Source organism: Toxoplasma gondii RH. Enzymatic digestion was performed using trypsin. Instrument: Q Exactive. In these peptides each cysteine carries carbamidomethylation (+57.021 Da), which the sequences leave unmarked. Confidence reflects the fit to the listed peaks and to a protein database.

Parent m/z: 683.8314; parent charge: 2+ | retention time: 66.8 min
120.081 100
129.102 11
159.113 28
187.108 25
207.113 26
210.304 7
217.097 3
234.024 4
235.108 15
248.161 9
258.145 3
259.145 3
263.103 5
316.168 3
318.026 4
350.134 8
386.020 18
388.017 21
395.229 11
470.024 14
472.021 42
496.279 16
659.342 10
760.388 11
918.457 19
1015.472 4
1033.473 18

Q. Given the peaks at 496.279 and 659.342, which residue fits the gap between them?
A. Between the peaks lies a gap of 163.063, matching tyrosine (Y), for which the residue mass is 163.063.

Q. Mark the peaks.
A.
120.081  immonium F
129.102  y1-H2O+
159.113  a2+
187.108  b2+
207.113  int. SF-CO
217.097  int. SF-H2O
235.108  int. SF
248.161  y2+
263.103  int. FD
316.168  b3-H2O+
350.134  int. SFD
395.229  y3+
496.279  y4+
659.342  y5+
760.388  y6+
918.457  y8+
1015.472  y9-H2O+

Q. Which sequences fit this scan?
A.
1) VSFDGTTYTFTK	99%

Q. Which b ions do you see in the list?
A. b2.

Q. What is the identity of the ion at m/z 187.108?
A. Identity of m/z 187.108: b2+ - the first 2 residues (VS), charge 1+.

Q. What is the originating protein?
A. Acetyl-coA carboxylase (BN1205_071180, V4YZX5), residues 819 to 830.

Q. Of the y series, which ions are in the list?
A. y2, y3, y4, y5, y6 and y8.